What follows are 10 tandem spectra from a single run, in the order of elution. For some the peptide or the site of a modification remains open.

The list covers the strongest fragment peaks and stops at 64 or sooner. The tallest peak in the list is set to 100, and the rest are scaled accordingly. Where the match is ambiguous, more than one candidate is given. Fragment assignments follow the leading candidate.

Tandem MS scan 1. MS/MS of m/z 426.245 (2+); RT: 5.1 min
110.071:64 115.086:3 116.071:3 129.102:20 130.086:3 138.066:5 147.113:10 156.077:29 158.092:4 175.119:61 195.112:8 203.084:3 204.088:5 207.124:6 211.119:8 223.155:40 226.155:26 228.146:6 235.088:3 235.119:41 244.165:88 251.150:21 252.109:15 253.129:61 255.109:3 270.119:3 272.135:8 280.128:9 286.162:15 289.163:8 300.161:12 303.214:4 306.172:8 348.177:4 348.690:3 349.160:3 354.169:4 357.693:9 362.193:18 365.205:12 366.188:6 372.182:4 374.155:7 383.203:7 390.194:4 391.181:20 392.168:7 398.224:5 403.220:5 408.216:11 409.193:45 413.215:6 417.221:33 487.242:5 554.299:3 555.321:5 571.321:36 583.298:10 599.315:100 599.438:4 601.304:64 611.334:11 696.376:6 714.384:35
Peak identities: nothing assigned
Top candidate: unknown

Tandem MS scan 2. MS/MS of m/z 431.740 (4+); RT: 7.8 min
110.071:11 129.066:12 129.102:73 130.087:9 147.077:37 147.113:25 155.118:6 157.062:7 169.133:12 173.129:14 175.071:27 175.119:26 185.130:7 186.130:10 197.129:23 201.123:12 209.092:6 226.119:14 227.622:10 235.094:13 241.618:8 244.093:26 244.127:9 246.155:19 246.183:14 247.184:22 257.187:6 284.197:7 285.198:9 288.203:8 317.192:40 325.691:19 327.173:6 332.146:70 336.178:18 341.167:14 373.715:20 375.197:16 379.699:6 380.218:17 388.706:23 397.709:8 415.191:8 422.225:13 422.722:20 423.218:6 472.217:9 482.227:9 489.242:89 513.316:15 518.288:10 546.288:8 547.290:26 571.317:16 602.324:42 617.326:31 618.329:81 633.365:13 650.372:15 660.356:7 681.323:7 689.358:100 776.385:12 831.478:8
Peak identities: y1 at 147.11 | y6 at 518.29 | y10 at 831.48 | b4 at 482.23 | b4++ at 241.62 | b7 at 681.32 | b7++ at 341.17 | b8++ at 397.71 | y1-H2O at 129.10 | y1-NH3 at 130.09 | y2-NH3 at 201.12 | y12-H2O++ at 513.32 | b8-H2O at 776.39 | b8-H2O++ at 388.71 | immonium H at 110.07
Top candidate: RMGHAGAIVAGGKGTAAAK [0.90]
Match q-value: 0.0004
Another precursor seems to contribute: SSSLNEAR [z=2] - b2 at 175.07 | y1 at 175.12 | y2 at 246.16 | y3 at 375.20 | y4 at 489.24 | y5 at 602.32 | y6 at 689.36

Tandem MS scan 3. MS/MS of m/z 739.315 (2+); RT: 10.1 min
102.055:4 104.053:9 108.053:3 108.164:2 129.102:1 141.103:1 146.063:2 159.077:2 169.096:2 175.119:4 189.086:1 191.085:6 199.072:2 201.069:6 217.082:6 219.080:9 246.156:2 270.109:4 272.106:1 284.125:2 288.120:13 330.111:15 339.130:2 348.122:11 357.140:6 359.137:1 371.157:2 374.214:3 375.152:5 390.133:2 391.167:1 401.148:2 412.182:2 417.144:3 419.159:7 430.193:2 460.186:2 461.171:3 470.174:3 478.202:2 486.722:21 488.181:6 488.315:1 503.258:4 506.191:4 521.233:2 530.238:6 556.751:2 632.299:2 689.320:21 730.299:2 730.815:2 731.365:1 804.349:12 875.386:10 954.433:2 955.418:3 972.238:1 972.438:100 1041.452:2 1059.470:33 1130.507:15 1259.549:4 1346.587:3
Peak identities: y1 at 175.12 | y2 at 246.16 | y3 at 374.21 | y4 at 503.26 | y5 at 632.30 | y6 at 689.32 | y7 at 804.35 | y8 at 875.39 | y9 at 972.44 | y9++ at 486.72 | y10 at 1059.47 | y10++ at 530.24 | y11 at 1130.51 | y12 at 1259.55 | y13 at 1346.59 | b2 at 219.08 | b3 at 348.12 | b4 at 419.16 | b5 at 506.19 | y9-H2O at 954.43 | y9-NH3 at 955.42 | y10-H2O at 1041.45 | y10-H2O++ at 521.23 | y11-H2O++ at 556.75 | b2-H2O at 201.07 | b3-H2O at 330.11 | b4-H2O at 401.15 | b5-H2O at 488.18 | a2 at 191.09 | a4 at 391.17 | int(PA-CO) at 141.10 | int(AS) at 159.08 | int(PA) at 169.10 | int(SE-CO) at 189.09 | int(SE-H2O) at 199.07 | int(SE) at 217.08 | int(SEA-H2O) at 270.11 | int(PAD) at 284.13 | int(SEA) at 288.12 | int(SPAD) at 371.16 | int(SEAS) at 375.15 | immonium E at 102.06 | immonium M at 104.05
Top candidate: MSEASPADGEEQAR [0.99]
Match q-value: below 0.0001

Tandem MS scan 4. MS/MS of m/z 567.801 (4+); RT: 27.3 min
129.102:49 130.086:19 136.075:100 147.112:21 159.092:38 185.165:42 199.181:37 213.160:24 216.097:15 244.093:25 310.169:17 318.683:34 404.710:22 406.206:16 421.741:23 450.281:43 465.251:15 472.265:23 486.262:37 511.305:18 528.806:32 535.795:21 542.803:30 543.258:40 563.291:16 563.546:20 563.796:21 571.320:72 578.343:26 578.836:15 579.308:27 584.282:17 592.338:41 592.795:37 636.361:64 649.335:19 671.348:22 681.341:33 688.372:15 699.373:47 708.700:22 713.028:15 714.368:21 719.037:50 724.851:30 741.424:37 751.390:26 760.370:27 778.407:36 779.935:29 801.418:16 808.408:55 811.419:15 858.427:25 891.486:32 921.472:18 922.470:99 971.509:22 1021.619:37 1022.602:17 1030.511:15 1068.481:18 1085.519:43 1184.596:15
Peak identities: y1 at 147.11 | y3 at 450.28 | y4 at 636.36 | y4++ at 318.68 | y5 at 751.39 | y6 at 808.41 | y6++ at 404.71 | y8 at 1085.52 | y8++ at 543.26 | y9 at 1184.60 | y9++ at 592.80 | y10++ at 649.34 | y16+++ at 681.34 | y17+++ at 719.04 | b6 at 741.42 | b7++ at 421.74 | b8 at 971.51 | b8++ at 486.26 | b9++ at 542.80 | b10++ at 592.34 | y1-H2O at 129.10 | y1-NH3 at 130.09 | y4-NH3++ at 310.17 | y8-NH3 at 1068.48 | y9-NH3++ at 584.28 | a2 at 199.18 | precursor-H2O++++ at 563.29 | precursor-NH3++++ at 563.55 | int(IV-CO) at 185.17 | int(IV) at 213.16 | immonium Y at 136.08 | immonium W at 159.09 | precursor-NH3++++ iso1 at 563.80
Top candidate: ILDRDKTEIVYNGDWFRK [0.99]
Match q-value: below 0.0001

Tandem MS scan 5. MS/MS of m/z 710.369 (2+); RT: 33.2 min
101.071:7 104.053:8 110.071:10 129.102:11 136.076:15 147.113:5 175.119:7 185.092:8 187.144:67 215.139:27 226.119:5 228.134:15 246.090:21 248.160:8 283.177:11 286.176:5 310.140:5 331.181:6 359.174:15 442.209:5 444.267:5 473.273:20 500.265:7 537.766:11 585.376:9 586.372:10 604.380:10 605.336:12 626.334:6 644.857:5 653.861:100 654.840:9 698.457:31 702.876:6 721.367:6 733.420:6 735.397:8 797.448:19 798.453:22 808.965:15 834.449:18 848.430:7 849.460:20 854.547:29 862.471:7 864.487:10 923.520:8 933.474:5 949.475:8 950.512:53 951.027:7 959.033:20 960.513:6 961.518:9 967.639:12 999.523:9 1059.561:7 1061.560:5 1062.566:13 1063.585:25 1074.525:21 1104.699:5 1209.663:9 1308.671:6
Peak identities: y1 at 175.12 | y5 at 585.38 | y7 at 797.45 | y8 at 960.51 | y9 at 1061.56 | b2 at 246.09 | b3 at 359.17 | b4-H2O at 442.21 | a3 at 331.18 | immonium M at 104.05 | immonium Y at 136.08
Top candidate: MNITYPDLPISR [0.90]
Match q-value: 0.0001

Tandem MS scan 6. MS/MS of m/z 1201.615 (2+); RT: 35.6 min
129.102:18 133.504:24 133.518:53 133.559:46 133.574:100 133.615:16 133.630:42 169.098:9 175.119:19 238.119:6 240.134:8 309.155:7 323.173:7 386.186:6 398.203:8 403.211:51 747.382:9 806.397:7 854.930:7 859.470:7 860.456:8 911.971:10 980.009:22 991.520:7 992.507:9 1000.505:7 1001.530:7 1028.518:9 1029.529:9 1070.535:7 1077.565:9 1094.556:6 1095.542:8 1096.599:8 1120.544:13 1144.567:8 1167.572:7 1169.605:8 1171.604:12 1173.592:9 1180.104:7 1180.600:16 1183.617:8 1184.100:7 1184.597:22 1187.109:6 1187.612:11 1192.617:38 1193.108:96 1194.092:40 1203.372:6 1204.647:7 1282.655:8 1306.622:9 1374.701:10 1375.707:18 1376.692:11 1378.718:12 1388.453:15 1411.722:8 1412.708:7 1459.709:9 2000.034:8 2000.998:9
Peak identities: y1 at 175.12 | y3 at 403.21 | y6 at 747.38 | y8 at 991.52 | y9 at 1120.54 | y11 at 1306.62 | y17++ at 980.01 | b11 at 1096.60 | b13 at 1282.66 | b14 at 1411.72 | b19 at 2000.03 | b19++ at 1000.51 | y3-NH3 at 386.19 | precursor-H2O++ at 1192.62 | precursor-NH3++ at 1193.11
Top candidate: GGSLENAVVIRGEELMSKEPMR [0.90]
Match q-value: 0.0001

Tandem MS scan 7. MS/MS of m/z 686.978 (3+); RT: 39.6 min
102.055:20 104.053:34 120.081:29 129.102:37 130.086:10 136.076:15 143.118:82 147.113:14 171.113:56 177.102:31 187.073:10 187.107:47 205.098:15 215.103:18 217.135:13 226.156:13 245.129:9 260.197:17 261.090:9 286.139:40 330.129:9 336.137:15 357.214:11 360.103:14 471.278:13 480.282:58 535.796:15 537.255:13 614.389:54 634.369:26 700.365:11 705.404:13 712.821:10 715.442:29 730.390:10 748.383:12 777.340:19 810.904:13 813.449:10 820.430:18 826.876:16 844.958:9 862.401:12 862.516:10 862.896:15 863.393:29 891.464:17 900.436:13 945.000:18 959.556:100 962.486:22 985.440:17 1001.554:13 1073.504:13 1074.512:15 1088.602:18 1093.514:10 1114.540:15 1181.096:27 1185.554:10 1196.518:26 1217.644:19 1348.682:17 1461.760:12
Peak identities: y1 at 147.11 | y6 at 748.38 | y9 at 1093.51 | y12++ at 712.82 | y13++ at 777.34 | y14++ at 826.88 | y15++ at 862.40 | b2 at 205.10 | b3 at 336.14 | b8 at 863.39 | b11 at 1196.52 | y1-H2O at 129.10 | y1-NH3 at 130.09 | a2 at 177.10 | immonium E at 102.06 | immonium M at 104.05 | immonium F at 120.08 | y15++ iso1 at 862.90
Top candidate: GFMAVEDICMVDMDARQK [0.99]
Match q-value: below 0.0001

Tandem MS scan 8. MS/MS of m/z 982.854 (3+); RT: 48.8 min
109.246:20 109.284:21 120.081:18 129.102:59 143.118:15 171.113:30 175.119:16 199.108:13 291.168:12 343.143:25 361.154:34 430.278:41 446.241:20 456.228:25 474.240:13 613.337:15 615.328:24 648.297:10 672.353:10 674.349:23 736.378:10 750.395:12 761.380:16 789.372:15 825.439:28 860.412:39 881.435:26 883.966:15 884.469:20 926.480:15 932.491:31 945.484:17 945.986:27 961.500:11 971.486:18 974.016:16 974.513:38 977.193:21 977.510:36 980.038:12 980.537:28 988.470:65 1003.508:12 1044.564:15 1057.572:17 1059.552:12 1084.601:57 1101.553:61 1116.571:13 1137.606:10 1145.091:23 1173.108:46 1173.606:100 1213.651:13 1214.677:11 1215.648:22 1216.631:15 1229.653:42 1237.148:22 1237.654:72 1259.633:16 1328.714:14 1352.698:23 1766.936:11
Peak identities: y1 at 175.12 | y4 at 430.28 | y6 at 674.35 | y7 at 789.37 | y8 at 860.41 | y9 at 988.47 | y10 at 1101.55 | y11 at 1229.65 | y11++ at 615.33 | y12 at 1328.71 | y17++ at 945.48 | y22++ at 1173.11 | y23++ at 1237.15 | b2 at 171.11 | b4 at 361.15 | b5 at 474.24 | b11 at 1057.57 | b15++ at 736.38 | b19++ at 980.04 | b4-H2O at 343.14 | b5-H2O at 456.23 | a2 at 143.12 | a5 at 446.24 | immonium F at 120.08 | y17++ iso1 at 945.99 | y22++ iso1 at 1173.61
Top candidate: GICSIKGGLLDGVEEFVKIQADEDGVVR [0.90]
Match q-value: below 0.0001

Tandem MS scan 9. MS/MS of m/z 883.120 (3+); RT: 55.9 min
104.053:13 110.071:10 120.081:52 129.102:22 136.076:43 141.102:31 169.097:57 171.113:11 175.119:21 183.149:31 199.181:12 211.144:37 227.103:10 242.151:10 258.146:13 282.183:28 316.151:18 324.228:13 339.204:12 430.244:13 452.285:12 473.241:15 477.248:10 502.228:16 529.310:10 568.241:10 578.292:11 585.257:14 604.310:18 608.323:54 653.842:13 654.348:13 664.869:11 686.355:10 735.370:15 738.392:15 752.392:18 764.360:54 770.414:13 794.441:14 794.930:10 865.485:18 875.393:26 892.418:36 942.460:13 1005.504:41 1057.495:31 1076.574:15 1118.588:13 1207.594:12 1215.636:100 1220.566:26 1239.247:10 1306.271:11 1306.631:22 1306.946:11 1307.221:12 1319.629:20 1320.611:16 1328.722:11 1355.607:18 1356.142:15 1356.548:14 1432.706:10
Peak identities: y4 at 477.25 | y5 at 578.29 | y7 at 764.36 | y8 at 892.42 | y9 at 1005.50 | y10 at 1118.59 | y11 at 1215.64 | y11++ at 608.32 | y12 at 1328.72 | y12++ at 664.87 | b6 at 585.26 | b9 at 942.46 | b10 at 1057.50 | b11 at 1220.57 | b12 at 1319.63 | b13 at 1432.71 | y1-H2O at 129.10 | y2-NH3 at 258.15 | y8-NH3 at 875.39 | b6-NH3 at 568.24 | int(LP-CO) at 183.15 | int(LP) at 211.14 | int(IQ) at 242.15 | int(LPL) at 324.23 | int(PLIQ) at 452.29 | int(PFID) at 473.24 | int(EQPF) at 502.23 | int(PFIDYV) at 735.37 | immonium M at 104.05 | immonium F at 120.08 | immonium Y at 136.08
Top candidate: GNGVEQPFIDYVLPLIQGETAMQK [0.99]
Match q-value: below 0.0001

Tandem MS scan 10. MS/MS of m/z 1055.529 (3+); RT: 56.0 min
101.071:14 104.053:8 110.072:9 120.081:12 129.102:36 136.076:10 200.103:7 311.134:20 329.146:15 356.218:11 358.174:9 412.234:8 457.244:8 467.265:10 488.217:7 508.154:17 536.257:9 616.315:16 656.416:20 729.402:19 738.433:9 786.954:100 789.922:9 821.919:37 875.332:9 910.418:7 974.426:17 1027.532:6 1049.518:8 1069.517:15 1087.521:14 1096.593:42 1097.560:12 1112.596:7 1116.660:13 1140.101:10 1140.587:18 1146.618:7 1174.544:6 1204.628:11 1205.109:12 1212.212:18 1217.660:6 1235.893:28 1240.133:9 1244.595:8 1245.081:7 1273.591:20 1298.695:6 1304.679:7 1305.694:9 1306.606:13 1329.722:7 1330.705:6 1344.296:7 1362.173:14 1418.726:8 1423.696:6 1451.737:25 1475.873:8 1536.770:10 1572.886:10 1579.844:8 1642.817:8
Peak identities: y9 at 1069.52 | y13 at 1451.74 | y14 at 1579.84 | y21++ at 1140.10 | y22++ at 1204.63 | y23++ at 1240.13 | y24++ at 1304.68 | y25++ at 1362.17 | y26++ at 1418.73 | b3 at 329.15 | b3-H2O at 311.13 | precursor-H2O+++ at 1049.52 | immonium Q at 101.07 | immonium M at 104.05 | immonium Y at 136.08
Top candidate: EAQLDEAEGADILMVKPATLYLDVMAAMR [0.90]
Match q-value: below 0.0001

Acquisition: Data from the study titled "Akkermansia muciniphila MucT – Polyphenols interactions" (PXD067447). Material from Akkermansia muciniphila ATCC BAA-835 was analysed. The study examines how the gut bacterium Akkermansia muciniphila MucT adapts at the proteome level to dietary proanthocyanidins, with attention to iron acquisition and xenosiderophore uptake. Cultures were grown in basal medium with cranberry PACs, grape skin PACs, urolithin A or a vehicle control, in triplicate, and harvested after 12 and 21 hours. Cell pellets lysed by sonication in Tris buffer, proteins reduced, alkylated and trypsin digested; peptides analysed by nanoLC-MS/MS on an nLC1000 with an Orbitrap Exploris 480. Sample details: strain: MucT (ATCC BAA-835); material: cells; medium: basal medium; treatment: vehicle control; time: 12 h. Protease for the digest: trypsin. The mass spectrometer used was Orbitrap Exploris 480, with HCD as the fragmentation method.